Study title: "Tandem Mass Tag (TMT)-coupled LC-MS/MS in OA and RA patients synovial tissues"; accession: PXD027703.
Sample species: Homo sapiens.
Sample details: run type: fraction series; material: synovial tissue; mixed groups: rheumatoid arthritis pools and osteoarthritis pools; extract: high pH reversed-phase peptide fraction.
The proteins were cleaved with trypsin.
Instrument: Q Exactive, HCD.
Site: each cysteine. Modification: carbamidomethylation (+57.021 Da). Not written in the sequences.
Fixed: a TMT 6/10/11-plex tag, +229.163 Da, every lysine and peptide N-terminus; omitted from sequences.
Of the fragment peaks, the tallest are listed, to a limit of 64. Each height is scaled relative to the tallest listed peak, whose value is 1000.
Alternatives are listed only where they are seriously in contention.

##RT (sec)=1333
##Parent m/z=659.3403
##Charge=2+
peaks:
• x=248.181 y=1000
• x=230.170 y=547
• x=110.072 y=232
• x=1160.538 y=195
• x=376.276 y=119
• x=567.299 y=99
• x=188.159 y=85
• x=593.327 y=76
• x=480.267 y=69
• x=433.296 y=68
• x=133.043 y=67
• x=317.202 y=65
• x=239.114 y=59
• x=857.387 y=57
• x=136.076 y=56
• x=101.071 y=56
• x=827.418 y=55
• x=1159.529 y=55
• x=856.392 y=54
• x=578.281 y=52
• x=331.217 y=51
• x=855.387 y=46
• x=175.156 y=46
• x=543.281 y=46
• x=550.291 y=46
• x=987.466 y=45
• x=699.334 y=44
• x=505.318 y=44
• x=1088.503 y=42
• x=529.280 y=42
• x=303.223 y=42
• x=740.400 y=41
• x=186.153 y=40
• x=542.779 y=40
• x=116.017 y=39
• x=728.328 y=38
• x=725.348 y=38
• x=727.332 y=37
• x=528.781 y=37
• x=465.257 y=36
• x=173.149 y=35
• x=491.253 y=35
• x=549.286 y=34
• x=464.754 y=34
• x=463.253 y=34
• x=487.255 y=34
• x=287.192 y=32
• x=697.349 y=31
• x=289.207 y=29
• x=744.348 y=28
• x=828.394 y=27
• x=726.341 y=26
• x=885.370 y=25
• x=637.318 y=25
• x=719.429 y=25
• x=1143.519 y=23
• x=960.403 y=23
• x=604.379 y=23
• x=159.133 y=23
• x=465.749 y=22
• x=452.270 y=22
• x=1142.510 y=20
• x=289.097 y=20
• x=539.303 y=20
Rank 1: TCSFCGK
Conf.: 99%
Monoisotopic mass: 1316.6623 Da
Error: +2.9 ppm
Neutral mass: 1316.666 Da
Peptide ends: one end was not made by the enzyme
Stretches of unproven order: none
Peaks accounted for:
  133.043 immonium C(cam)
  230.170 tag ion
  303.223 a1
  331.217 b1
  376.276 y1
  433.296 y2
  463.253 a2
  491.253 b2
  550.291 a3
  578.281 b3
  593.327 y3
  697.349 a4
  725.348 b4
  740.400 y4
  827.418 y5
  857.387 a5
  885.370 b5
  987.466 y6